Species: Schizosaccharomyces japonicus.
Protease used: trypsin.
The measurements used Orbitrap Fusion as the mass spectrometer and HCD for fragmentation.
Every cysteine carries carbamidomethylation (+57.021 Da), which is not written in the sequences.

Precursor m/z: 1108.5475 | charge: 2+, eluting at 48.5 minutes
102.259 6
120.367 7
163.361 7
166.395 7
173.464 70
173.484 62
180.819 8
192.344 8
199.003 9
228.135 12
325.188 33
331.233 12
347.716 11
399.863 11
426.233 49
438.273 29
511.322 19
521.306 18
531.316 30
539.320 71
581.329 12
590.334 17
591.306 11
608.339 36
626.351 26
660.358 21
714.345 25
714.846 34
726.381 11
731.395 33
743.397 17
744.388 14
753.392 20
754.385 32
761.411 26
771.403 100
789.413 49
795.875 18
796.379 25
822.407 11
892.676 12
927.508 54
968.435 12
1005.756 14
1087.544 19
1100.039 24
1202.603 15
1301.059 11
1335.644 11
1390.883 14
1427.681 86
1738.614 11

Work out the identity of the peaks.
- y3 +ALK, 331.233
- y5 +AE, 531.316
- y6 +E, 660.358
- y7 +A, 731.395
- y9 +PV, 927.508
- y10 +C, 1087.544
- y13 +PEN, 1427.681
- y13^2, 714.345
- y14^2 +Y, 795.875
- b4, 426.233
- b5 +L, 539.320
- b6 +S, 626.351
- b7 +Y, 789.413
- b5-H2O, 521.306
- b6-H2O, 608.339
- b7-H2O, 771.403
- a5, 511.322
- precursor-NH3^2, 1100.039
- internal LN, 228.135
- internal PLN, 325.188
- internal PLNL, 438.273
- y13^2 iso1, 714.846
- y14^2 iso1, 796.379

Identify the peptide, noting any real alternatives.
TPLNLSYPENCPVAEAEALK (99%)

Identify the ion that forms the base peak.
m/z 771.403 is b7-H2O: the first 7 residues (TPLNLSY), charge 1+ after loss of water.

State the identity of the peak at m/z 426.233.
Ion: b4. m/z: 426.233. Corresponds to the first 4 residues (TPLN), charge 1+.

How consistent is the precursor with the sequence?
Error -1.2 ppm vs. calculated m/z 1108.5488.

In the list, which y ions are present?
y3, y5, y6, y7, y9, y10, y13 and y14.